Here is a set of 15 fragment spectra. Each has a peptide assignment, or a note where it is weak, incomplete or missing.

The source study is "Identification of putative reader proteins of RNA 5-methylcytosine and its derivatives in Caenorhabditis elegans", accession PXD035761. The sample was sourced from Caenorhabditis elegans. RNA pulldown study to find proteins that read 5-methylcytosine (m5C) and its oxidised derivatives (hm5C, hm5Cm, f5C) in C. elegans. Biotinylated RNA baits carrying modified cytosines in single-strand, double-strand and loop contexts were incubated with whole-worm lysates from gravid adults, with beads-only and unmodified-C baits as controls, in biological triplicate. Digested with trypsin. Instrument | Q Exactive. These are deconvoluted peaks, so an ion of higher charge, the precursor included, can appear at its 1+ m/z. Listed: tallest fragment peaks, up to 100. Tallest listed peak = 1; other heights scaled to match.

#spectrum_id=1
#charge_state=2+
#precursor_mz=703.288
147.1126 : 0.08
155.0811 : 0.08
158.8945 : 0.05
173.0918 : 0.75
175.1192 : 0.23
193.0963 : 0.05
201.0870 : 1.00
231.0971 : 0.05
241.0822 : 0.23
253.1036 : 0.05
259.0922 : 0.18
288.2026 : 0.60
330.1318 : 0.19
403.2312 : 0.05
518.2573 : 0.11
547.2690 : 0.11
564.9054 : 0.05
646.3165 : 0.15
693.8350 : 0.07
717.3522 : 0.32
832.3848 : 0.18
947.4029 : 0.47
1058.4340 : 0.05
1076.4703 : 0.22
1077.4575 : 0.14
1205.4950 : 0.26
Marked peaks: [(175.12, "y1"), (288.20, "y2"), (403.23, "y3"), (518.26, "y4"), (646.32, "y5"), (717.35, "y6"), (832.38, "y7"), (947.40, "y8"), (1205.50, "y10"), (201.09, "b2"), (330.13, "b3"), (1058.43, "y9-H2O"), (173.09, "a2"), (231.10, "int(EE-CO)"), (241.08, "int(EE-H2O)"), (259.09, "int(EE)")]
Proposed peptides: {"AEEEDDAQN[+0.9840]DIR": "98%"}
Residues the ladder does not order: A1-E2

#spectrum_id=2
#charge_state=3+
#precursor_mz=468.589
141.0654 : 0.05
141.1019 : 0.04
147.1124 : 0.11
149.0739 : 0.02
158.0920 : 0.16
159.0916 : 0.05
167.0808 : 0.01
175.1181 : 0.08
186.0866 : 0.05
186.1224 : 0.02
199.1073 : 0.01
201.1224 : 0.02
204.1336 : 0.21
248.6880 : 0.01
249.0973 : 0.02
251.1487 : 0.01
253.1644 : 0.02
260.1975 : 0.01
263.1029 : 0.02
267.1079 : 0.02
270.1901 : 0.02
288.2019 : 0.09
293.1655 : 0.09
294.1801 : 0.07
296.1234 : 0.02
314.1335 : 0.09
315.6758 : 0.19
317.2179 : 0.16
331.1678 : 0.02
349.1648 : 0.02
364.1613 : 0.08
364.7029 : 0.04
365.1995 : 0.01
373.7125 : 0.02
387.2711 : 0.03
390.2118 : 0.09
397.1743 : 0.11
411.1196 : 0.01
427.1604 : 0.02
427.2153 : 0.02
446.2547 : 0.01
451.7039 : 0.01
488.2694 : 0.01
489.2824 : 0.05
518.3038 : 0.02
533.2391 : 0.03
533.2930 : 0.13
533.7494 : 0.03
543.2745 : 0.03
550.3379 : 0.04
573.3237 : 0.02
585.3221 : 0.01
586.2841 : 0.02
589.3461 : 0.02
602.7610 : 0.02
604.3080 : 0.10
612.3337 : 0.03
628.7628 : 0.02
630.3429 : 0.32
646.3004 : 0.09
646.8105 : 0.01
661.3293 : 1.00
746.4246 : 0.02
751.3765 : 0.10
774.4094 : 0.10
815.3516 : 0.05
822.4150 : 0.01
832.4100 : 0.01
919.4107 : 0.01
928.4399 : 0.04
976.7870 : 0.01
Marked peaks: [(204.13, "y1"), (317.22, "y2"), (446.25, "y3"), (533.29, "y4"), (630.34, "y5"), (315.68, "y5^2"), (270.19, "b2"), (661.33, "b5"), (331.17, "b5^2"), (774.41, "b6"), (186.12, "y1-H2O"), (612.33, "y5-H2O"), (253.16, "b2-NH3"), (263.10, "int(FD)"), (296.12, "int(PSE-H2O)"), (314.13, "int(PSE)"), (427.22, "int(LPSE)")]
Proposed peptides: {"LREFDLPSELK[+57.0215]": "55%", "LREFDLPSE[+57.0215]LK": "15%"}
The peaks do not settle the modification site.

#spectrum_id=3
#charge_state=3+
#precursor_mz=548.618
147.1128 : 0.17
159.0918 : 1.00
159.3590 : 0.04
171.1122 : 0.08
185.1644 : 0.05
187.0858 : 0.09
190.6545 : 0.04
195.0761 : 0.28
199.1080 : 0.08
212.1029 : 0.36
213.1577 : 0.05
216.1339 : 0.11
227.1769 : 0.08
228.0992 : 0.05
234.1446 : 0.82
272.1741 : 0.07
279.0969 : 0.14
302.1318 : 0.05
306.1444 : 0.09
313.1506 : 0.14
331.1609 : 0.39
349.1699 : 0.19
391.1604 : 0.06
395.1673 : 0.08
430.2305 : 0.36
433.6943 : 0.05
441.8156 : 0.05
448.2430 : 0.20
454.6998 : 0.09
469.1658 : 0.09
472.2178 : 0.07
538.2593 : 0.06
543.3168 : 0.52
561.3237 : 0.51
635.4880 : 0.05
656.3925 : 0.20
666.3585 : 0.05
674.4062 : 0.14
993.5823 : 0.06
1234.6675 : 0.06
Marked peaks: no ion series assigned
Proposed peptides: unidentified

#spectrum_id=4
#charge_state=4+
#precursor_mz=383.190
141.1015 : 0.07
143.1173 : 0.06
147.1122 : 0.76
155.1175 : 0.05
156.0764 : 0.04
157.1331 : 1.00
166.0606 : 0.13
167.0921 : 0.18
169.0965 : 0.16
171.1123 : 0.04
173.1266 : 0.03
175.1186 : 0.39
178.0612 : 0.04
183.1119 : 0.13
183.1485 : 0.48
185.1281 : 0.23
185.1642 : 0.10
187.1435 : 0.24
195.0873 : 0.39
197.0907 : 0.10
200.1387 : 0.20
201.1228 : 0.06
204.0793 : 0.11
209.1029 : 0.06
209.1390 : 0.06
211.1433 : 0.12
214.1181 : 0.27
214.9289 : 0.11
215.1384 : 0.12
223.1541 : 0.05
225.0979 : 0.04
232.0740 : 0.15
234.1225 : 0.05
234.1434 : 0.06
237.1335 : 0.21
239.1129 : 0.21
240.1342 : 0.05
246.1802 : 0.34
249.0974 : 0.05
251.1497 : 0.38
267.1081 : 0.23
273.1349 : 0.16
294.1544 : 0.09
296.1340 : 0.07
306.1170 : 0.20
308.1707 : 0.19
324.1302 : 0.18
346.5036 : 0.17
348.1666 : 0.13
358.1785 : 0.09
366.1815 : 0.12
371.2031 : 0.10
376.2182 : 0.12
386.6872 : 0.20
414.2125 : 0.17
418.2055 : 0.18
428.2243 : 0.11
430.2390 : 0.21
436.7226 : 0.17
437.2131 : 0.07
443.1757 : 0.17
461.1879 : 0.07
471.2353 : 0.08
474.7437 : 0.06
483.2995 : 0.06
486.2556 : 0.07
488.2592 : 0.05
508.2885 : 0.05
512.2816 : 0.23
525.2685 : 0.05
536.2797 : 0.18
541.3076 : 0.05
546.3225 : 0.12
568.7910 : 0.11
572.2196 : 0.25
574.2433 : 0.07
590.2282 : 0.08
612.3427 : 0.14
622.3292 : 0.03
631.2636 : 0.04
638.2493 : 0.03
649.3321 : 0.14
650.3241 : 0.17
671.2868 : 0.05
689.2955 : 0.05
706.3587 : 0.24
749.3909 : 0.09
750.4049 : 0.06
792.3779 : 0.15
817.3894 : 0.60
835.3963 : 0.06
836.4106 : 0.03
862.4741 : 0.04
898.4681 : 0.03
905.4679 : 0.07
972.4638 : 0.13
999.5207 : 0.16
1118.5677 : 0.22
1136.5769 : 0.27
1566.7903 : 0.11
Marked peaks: [(147.11, "y1"), (234.14, "y2"), (428.22, "y3"), (541.31, "y4"), (612.34, "y5"), (386.69, "y6^2"), (251.15, "b2"), (414.21, "b3"), (574.24, "b4"), (223.15, "a2")]
Proposed peptides: {"LHYC[+57.0215]IAC[+57.0215]AIH[+57.0215]SK": "40%"}

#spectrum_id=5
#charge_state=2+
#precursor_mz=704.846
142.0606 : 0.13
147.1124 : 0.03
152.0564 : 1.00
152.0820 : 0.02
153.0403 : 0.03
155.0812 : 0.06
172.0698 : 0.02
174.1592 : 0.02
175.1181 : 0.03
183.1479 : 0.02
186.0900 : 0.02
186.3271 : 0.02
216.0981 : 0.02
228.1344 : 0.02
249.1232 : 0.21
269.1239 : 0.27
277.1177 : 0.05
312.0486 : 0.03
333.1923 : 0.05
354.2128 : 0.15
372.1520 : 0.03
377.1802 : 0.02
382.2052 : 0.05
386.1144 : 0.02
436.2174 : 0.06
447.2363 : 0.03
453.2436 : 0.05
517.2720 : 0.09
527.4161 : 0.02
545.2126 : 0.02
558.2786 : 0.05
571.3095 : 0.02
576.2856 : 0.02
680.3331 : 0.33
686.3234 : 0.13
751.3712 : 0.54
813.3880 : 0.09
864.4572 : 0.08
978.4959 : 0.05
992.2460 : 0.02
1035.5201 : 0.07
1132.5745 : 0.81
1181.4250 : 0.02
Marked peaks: [(175.12, "y1"), (517.27, "y5"), (680.33, "y6"), (751.37, "y7"), (864.46, "y8"), (978.50, "y9"), (1035.52, "y10"), (1132.57, "y11"), (277.12, "b2"), (558.28, "y11-NH3^2"), (249.12, "a2"), (155.08, "int(PG)"), (172.07, "int(GN)"), (228.13, "int(NL)"), (269.12, "int(PGN)"), (382.21, "int(PGNL)"), (453.24, "int(PGNLA)")]
Proposed peptides: {"FEPGNLAYVT[+27.9949]GGR": "85%"}
Residues the ladder does not order: F1-E2, V9-G12

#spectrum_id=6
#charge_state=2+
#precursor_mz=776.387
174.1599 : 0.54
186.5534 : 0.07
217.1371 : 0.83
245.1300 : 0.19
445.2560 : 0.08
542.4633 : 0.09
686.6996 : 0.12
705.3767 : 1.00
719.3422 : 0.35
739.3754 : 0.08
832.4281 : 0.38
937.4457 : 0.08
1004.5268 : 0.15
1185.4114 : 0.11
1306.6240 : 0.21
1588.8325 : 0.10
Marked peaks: [(445.26, "y4"), (832.43, "y7"), (719.34, "b6")]
Proposed peptides: {"EFQTGRC[+57.0215]ARGVNR selected as M+1": "45%"}

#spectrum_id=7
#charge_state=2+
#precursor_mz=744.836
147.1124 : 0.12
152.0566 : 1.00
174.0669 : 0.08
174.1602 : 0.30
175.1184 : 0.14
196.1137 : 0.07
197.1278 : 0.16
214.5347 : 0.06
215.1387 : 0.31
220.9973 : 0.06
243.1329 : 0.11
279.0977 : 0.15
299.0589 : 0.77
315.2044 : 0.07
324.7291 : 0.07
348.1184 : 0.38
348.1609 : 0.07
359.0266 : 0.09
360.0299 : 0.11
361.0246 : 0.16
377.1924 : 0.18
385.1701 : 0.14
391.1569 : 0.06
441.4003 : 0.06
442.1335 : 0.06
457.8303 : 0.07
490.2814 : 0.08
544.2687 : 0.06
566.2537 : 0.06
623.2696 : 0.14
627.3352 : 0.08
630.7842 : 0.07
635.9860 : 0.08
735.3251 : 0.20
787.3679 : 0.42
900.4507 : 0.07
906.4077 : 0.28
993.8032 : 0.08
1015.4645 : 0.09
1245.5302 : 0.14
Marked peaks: [(175.12, "y1"), (377.19, "y3"), (490.28, "y4"), (627.34, "y5"), (787.37, "y6"), (900.45, "y7"), (1245.53, "y10"), (623.27, "y10^2"), (243.13, "b2"), (215.14, "a2"), (735.33, "prec-H2O^2")]
Proposed peptides: {"ELDDDIC[+57.0215]HLMAR selected as M+1": "99%"}
Residues the ladder does not order: E1-L2, M10-A11

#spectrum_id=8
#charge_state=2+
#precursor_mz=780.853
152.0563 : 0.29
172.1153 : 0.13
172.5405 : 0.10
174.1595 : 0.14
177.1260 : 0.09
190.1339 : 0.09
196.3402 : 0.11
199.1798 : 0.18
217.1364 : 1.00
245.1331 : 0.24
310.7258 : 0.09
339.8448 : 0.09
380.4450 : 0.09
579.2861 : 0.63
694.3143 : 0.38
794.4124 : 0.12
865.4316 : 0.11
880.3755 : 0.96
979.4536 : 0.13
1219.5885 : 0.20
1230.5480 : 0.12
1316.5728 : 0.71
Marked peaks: [(579.29, "y5"), (694.31, "y6"), (880.38, "y8"), (979.45, "y9"), (1316.57, "y12"), (245.13, "b2"), (217.14, "a2")]
Proposed peptides: {"MISSYVGEN[+0.9840]GEFAR": "90%"}
Residues the ladder does not order: M1-I2, S3-Y5, G7-E8, G10-R14

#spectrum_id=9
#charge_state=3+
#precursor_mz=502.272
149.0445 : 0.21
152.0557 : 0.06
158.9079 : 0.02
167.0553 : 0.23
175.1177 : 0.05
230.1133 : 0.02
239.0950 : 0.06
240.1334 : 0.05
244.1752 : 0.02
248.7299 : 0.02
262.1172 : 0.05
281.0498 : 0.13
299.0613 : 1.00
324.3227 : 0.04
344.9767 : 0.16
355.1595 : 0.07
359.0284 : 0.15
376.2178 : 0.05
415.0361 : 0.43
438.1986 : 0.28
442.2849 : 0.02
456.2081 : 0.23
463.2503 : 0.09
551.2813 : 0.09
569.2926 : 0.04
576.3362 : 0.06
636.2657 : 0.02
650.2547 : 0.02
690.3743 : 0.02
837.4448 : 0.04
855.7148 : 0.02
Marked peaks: [(376.22, "y3"), (463.25, "y4"), (576.34, "y5"), (690.37, "y6"), (837.44, "y7"), (240.13, "b2"), (355.16, "b3"), (456.21, "b4"), (569.29, "b5"), (438.20, "b4-H2O"), (551.28, "b5-H2O")]
Proposed peptides: {"[+26.0157]-VNDTIVFNISTQK": "90%"}
Residues the ladder does not order: V1-N2, T11-K13

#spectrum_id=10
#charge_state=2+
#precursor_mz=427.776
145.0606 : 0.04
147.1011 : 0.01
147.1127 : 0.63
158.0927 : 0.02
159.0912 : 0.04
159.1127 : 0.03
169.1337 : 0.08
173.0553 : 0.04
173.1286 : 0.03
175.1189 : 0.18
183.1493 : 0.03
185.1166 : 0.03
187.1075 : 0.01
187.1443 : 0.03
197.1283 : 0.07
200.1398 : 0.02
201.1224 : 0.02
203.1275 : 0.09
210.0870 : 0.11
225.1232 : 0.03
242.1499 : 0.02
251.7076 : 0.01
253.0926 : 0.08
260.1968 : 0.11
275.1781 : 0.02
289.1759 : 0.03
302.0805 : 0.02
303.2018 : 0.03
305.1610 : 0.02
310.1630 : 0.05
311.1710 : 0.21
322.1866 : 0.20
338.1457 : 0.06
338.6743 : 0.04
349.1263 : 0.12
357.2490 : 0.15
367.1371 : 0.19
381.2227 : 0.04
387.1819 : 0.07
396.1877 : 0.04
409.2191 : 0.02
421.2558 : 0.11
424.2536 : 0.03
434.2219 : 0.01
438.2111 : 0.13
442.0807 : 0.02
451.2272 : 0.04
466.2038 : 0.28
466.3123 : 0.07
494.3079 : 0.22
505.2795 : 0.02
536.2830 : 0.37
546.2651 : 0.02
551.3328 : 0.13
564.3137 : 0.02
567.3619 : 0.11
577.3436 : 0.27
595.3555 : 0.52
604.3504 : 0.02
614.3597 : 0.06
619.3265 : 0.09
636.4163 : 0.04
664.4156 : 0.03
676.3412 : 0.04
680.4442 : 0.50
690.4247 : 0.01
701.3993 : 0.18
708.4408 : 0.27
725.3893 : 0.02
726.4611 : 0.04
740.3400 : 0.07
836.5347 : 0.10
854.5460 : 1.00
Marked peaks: [(147.11, "y1"), (260.20, "y2"), (225.12, "b2"), (381.22, "b3"), (494.31, "b4"), (595.36, "b5"), (708.44, "b6"), (577.34, "b5-H2O"), (289.18, "b5-H2O^2"), (690.42, "b6-H2O"), (197.13, "a2"), (466.31, "a4"), (567.36, "a5"), (680.44, "a6"), (854.55, "prec")]
Proposed peptides: {"[+27.9949]-VPRLTIK": "75%"}

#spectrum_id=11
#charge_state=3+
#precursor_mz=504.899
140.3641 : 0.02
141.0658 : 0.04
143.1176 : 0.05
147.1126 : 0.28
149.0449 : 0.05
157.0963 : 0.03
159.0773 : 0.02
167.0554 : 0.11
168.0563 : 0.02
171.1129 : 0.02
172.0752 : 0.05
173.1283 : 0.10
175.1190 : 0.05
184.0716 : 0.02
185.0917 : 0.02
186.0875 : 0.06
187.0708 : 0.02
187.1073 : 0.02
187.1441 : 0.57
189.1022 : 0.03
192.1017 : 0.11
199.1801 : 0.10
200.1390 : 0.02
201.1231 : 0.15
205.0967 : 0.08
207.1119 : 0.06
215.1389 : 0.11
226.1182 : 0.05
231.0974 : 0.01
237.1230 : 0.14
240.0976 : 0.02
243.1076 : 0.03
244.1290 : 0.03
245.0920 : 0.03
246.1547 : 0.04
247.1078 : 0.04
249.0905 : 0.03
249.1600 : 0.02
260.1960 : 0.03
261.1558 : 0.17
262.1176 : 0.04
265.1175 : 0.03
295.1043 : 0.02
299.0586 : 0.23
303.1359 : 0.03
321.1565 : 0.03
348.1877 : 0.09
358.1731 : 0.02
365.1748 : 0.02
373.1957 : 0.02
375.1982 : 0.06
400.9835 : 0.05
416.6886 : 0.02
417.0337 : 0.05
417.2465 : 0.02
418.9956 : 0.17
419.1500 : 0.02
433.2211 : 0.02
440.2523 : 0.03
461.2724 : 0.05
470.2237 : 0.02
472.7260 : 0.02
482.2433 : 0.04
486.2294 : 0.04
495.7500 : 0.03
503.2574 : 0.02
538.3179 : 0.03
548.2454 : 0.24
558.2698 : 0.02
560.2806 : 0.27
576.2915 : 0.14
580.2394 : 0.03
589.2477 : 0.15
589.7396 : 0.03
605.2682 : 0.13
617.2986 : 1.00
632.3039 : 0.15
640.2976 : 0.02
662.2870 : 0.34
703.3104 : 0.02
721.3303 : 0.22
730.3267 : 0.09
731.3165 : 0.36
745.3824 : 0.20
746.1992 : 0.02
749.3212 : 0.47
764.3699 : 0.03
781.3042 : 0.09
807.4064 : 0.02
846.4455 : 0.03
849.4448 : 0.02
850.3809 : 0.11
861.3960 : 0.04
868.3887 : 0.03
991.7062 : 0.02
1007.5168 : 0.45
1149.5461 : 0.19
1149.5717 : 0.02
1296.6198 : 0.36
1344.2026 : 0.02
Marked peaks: [(147.11, "y1"), (261.16, "y2"), (375.20, "y3"), (503.26, "y4"), (560.28, "y5"), (617.30, "y6"), (764.37, "y7"), (433.22, "b3"), (548.25, "b4"), (605.27, "b5"), (303.14, "b5^2"), (662.29, "b6"), (749.32, "b7"), (244.13, "y2-NH3"), (358.17, "y3-NH3"), (486.23, "y4-NH3"), (731.32, "b7-H2O"), (721.33, "a7"), (243.11, "int(GGQ)"), (262.12, "int(FGG)")]
Proposed peptides: {"[+26.0157]-RSYDGGSFGGQNNK": "85%"}
Residues the ladder does not order: R1-Y3

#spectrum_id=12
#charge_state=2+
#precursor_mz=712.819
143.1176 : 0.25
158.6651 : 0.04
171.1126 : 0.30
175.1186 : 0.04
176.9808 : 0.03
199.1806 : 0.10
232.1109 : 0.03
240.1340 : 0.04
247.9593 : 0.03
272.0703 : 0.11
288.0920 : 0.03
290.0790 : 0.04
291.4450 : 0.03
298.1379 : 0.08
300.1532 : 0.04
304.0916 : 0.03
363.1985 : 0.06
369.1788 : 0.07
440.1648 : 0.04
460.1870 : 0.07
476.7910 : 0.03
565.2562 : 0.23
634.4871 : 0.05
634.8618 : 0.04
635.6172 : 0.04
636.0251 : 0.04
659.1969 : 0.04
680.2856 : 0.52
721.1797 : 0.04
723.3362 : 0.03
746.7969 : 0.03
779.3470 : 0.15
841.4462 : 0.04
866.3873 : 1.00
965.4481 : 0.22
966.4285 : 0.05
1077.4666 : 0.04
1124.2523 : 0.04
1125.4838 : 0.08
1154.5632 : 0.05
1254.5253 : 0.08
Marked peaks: [(175.12, "y1"), (363.20, "y3"), (565.26, "y5"), (680.29, "y6"), (779.35, "y7"), (866.39, "y8"), (965.45, "y9"), (1125.48, "y10"), (1254.53, "y11"), (171.11, "b2"), (300.15, "b3"), (460.19, "b4"), (143.12, "a2"), (272.07, "int(EC[+57.0215]-H2O)"), (290.08, "int(EC[+57.0215])")]
Proposed peptides: {"AVEC[+57.0215]VSVN[+0.9840]SDSTR": "99%"}
Residues the ladder does not order: A1-V2, S9-D10, S11-T12

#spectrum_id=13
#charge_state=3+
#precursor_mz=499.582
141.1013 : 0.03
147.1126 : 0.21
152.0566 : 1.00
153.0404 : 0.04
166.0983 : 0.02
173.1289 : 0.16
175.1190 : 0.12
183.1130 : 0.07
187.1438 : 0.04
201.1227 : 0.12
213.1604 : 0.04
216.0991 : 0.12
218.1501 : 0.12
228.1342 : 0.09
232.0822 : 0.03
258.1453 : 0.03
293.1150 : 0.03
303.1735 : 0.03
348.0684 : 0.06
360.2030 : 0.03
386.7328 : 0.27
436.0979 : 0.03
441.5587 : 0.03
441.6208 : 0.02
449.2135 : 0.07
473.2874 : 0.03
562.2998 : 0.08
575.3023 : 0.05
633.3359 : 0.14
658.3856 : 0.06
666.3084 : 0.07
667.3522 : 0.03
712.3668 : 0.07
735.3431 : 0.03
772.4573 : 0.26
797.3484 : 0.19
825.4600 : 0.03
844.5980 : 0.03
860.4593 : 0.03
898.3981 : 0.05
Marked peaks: [(147.11, "y1"), (218.15, "y2"), (575.30, "y5"), (735.34, "y6"), (449.21, "b3"), (562.30, "b4"), (633.34, "b5"), (201.12, "y2-NH3"), (666.31, "b11-H2O^2")]
Proposed peptides: {"YRELAQC[+57.0215]LEDAK selected as M+1": "90%"}
Residues the ladder does not order: Y1-E3, L8-D10

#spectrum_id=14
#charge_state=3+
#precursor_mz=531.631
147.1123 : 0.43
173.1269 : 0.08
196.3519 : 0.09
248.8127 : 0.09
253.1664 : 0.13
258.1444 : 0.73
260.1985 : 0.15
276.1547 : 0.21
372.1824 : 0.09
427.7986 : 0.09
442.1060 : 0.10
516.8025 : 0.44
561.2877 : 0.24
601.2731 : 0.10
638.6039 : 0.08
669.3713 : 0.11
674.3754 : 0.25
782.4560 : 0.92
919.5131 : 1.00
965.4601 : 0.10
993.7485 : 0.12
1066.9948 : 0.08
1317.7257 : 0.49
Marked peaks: [(147.11, "y1"), (276.15, "y2"), (561.29, "y5"), (674.38, "y6"), (669.37, "b5"), (782.46, "b6"), (919.51, "b7"), (516.80, "b8^2"), (1317.73, "b11"), (258.14, "y2-H2O")]
Proposed peptides: {"[+26.0157]-IRPEFIHLVADEK": "65%"}

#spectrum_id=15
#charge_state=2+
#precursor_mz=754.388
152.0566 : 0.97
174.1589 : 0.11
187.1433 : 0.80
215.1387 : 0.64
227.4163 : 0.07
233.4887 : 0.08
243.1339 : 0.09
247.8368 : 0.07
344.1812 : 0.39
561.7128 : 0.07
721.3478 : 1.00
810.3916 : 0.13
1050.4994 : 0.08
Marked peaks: [(721.35, "y6"), (1050.50, "y9"), (215.14, "b2"), (344.18, "b3"), (187.14, "a2"), (243.13, "int(LE)")]
Proposed peptides: {"TLEISEIPFENSK selected as M+1": "85%"}
Residues the ladder does not order: T1-L2, S5-I7, P8-K13